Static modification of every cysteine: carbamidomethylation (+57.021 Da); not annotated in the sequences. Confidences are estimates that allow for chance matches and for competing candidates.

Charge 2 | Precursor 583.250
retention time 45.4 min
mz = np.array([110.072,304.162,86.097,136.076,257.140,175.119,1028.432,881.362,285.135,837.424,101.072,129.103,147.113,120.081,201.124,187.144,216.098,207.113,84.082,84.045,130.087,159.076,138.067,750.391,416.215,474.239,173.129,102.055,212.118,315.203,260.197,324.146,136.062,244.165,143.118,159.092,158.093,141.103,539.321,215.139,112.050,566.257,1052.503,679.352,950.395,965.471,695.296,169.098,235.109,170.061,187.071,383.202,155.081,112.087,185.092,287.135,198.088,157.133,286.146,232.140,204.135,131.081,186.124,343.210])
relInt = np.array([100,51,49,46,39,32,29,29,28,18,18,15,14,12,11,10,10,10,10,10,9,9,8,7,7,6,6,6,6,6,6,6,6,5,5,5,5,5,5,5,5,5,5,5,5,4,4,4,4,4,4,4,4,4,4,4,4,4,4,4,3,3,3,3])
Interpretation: HFGEEFDER
Certainty: near certain, 99%
Mods: none; Formula: C51H68N14O18; Monoisotopic mass: 1164.4836 Da; Explained intensity: 50%; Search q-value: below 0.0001; Precursor neutral mass: 1164.485 Da
Peak assignments:
- immonium E-H2O, 84.045
- immonium E, 102.055
- immonium H, 110.072
- immonium R-NH3, 112.087
- immonium F, 120.081
- y1-NH3, 158.093
- internal-GE-CO, 159.076
- y1, 175.119
- internal-GE, 187.071
- a2, 257.140
- b2, 285.135
- y2-NH3, 287.135
- y2, 304.162
- b3-H2O, 324.146
- y4, 566.257
- y5, 695.296
- y7, 881.362
- y8, 1028.432

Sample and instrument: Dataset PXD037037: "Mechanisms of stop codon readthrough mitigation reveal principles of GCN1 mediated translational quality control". Organisms in this study: Caenorhabditis elegans and Homo sapiens. Peptides were generated by digestion with trypsin. Spectra were recorded on Q Exactive HF using HCD fragmentation.